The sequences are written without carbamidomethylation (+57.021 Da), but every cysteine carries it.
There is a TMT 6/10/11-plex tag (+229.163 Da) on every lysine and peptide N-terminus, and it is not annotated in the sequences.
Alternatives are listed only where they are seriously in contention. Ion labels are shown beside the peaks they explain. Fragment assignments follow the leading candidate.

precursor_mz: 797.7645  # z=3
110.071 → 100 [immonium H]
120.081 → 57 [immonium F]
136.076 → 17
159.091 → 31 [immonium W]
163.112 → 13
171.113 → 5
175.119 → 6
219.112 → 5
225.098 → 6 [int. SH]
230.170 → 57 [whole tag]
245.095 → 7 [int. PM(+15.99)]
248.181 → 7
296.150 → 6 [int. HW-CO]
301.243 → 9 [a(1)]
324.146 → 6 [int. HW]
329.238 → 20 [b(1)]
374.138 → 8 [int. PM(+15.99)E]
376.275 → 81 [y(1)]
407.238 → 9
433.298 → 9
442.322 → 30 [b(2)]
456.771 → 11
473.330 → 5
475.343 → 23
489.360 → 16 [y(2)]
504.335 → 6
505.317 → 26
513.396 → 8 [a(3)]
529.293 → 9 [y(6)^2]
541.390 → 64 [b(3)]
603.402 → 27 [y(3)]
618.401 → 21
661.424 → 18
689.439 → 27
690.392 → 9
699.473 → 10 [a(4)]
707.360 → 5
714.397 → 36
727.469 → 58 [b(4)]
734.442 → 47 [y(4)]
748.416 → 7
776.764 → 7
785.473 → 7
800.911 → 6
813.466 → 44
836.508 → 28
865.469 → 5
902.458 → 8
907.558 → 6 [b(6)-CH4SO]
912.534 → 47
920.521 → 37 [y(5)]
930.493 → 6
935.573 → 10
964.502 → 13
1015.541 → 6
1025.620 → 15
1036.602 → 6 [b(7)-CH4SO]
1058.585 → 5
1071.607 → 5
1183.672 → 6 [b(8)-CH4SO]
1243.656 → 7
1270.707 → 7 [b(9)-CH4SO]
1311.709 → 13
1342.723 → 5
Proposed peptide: VLVWPM(+15.99)EFSHWMNIK - 0.99
Mods: oxidation on M6
Error: +1.3 ppm
Intensity explained: 59%
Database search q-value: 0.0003
Neutral mass: 2390.272 Da
Order not fixed by the main ion series: P5-S9
Likely interfering peptide: LNAGEVVIGDGGFVFALEK, charge 3, m/z 798.45; its peaks: y(2) 505.317, y(3) 618.401, y(4) 689.439, b(5) 714.397, b(6) 813.466, y(5) 836.508, b(7) 912.534, y(6) 935.573, b(8) 1025.620, b(12) 1311.709

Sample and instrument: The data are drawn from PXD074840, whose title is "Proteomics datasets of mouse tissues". Organism(s): Mus musculus. Sample details: strain: C57BL/6N; sex: male and female mixed in TMT set. Digestion of the proteins employed trypsin. Instrument: Orbitrap Exploris 240; fragmentation: HCD.